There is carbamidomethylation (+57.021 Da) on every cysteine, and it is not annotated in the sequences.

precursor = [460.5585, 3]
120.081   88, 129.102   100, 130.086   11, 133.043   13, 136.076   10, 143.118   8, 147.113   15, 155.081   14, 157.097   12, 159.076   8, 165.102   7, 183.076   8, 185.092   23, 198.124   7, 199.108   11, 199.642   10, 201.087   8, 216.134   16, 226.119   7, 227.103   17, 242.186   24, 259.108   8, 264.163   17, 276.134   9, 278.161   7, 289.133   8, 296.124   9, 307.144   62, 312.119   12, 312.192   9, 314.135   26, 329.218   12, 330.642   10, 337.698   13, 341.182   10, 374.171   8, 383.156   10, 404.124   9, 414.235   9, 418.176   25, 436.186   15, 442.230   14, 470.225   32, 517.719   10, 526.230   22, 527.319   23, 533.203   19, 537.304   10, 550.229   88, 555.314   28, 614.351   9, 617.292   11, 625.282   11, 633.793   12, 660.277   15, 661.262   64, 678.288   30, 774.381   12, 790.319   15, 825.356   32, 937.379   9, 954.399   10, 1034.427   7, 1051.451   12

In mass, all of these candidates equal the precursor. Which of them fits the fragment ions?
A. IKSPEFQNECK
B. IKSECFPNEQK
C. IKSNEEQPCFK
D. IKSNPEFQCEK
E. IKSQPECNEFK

A: IKSPEFQNECK. Matched b and y ions stand at 14 for A, 7 for B, 9 for C, 9 for D and 7 for E.

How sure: secure
Interpreted peaks:
* 147.113 = y1
* 307.144 = y2
* 436.186 = y3
* 550.229 = y4
* 678.288 = y5
* 825.356 = y6
* 954.399 = y7
* 1051.451 = y8
* 526.230 = y8(2+)
* 633.793 = y10(2+)
* 242.186 = b2
* 329.218 = b3
* 555.314 = b5
* 278.161 = b5(2+)
* 129.102 = y1-H2O
* 130.086 = y1-NH3
* 289.133 = y2-H2O
* 418.176 = y3-H2O
* 533.203 = y4-NH3
* 660.277 = y5-H2O
* 661.262 = y5-NH3
* 330.642 = y5-H2O(2+)
* 937.379 = y7-NH3
* 1034.427 = y8-NH3
* 517.719 = y8-NH3(2+)
* 625.282 = y10-NH3(2+)
* 312.192 = b3-NH3
* 537.304 = b5-H2O
* 527.319 = a5
* 157.097 = internal SP-CO
* 185.092 = internal SP
* 198.124 = internal KS-H2O
* 199.108 = internal PE-CO
* 216.134 = internal KS
* 227.103 = internal PE
* 276.134 = internal FQ
* 296.124 = internal SPE-H2O
* 314.135 = internal SPE
* 374.171 = internal PEF
* 404.124 = internal NEC
* 442.230 = internal KSPE
* 120.081 = imm. F
* 133.043 = imm. C(cam)